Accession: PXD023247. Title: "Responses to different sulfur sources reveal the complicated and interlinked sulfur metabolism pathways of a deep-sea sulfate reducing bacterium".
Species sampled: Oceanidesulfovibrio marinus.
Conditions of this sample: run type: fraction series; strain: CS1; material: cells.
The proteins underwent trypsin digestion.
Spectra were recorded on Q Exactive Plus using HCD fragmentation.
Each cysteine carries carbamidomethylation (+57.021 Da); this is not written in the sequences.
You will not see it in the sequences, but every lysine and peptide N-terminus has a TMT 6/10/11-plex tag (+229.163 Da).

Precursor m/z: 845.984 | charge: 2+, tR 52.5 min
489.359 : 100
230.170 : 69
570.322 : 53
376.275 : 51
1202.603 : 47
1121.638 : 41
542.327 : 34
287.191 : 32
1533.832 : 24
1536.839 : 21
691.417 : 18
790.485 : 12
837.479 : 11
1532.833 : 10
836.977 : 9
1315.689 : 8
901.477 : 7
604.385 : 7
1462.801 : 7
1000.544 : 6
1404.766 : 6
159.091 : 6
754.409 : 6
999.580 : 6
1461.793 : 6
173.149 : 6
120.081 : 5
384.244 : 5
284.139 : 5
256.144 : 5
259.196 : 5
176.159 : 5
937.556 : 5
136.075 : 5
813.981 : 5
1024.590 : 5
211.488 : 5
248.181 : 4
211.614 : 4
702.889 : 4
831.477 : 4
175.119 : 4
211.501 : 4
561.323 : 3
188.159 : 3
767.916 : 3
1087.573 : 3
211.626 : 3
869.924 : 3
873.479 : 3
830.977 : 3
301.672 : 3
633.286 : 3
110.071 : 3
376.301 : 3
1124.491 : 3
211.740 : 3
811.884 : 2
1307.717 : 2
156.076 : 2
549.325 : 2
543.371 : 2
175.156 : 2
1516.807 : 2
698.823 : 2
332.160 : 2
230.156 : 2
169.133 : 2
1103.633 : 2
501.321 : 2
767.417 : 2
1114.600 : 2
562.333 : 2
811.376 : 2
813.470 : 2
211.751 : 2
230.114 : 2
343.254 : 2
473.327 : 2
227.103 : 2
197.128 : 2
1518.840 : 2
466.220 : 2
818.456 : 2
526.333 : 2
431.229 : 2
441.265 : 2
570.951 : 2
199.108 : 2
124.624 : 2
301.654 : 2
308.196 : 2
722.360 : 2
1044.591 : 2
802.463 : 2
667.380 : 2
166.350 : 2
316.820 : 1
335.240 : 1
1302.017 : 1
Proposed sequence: GPWPSFVSDIK - confident, 99%
Elemental formula: C75[13C]8H125N15[15N]2O20
Monoisotopic mass: 1689.9496 Da
Intensity explained: 73%
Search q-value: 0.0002
Organism: Oceanidesulfovibrio marinus
Precursor neutral mass: 1689.953 Da
Interpreted peaks:
- 120.08: immonium F
- 159.09: immonium W
- 230.17: whole tag
- 256.14: internal PW-CO
- 259.20: a1
- 284.14: internal PW
- 287.19: b1
- 332.16: internal PSF
- 376.28: y1
- 384.24: b2
- 431.23: internal PSFV
- 489.36: y2
- 542.33: a3
- 561.32: y8++
- 570.32: b3
- 604.39: y3
- 633.29: internal PSFVSD
- 667.38: b4
- 691.42: y4
- 702.89: y10++
- 754.41: b5
- 790.49: y5
- 836.98: p-H2O++
- 837.48: p-H2O++ M+1
- 873.48: a6
- 901.48: b6
- 937.56: y6
- 1000.54: b7
- 1024.59: y7
- 1087.57: b8
- 1103.63: y8-H2O
- 1121.64: y8
- 1202.60: b9
- 1307.72: y9
- 1315.69: b10
- 1404.77: y10